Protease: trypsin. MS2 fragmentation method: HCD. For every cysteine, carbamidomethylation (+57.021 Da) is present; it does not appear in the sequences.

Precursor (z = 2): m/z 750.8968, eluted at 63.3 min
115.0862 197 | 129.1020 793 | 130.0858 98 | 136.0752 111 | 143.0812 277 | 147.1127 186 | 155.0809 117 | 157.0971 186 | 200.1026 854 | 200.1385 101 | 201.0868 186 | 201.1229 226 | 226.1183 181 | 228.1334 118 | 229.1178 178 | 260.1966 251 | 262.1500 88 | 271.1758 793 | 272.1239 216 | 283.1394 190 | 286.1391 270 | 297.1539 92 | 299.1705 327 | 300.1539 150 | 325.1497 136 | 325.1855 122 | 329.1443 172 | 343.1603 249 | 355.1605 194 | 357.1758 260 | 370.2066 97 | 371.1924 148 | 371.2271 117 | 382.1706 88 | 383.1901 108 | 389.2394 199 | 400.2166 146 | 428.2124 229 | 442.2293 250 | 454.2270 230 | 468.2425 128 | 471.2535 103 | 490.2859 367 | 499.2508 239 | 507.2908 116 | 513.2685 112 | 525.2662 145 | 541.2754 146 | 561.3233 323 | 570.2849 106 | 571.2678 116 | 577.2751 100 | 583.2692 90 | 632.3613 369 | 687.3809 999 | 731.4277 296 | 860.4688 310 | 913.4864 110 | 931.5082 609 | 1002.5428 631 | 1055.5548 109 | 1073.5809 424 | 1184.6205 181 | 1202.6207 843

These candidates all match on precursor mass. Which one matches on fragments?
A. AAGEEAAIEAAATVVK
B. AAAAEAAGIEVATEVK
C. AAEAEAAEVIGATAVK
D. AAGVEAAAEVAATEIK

AAGVEAAAEVAATEIK, choice D. Series b and y, matched ions: 4 for A, 2 for B, 4 for C and 18 for D.

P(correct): 0.99
Fragment ions: 115.09 a2, 129.10 y1-18, 130.09 y1-17, 143.08 b2, 147.11 y1, 157.10 internal GV, 200.10 b3, 201.09 internal EA, 201.12 internal VE-28, 228.13 internal AGV, 229.12 internal VE, 260.20 y2, 271.18 a4, 272.12 internal EAA, 286.14 internal GVE, 299.17 b4, 300.15 internal VEA, 343.16 internal EAAA, 357.18 internal AGVE, 371.19 internal VEAA, 371.23 y3-18, 389.24 y3, 400.22 a5, 428.21 b5, 471.25 a6, 490.29 y4, 499.25 b6, 561.32 y5, 570.28 b7, 632.36 y6, 731.43 y7, 860.47 y8, 931.51 y9, 1002.54 y10, 1073.58 y11, 1184.62 y12-18, 1202.62 y12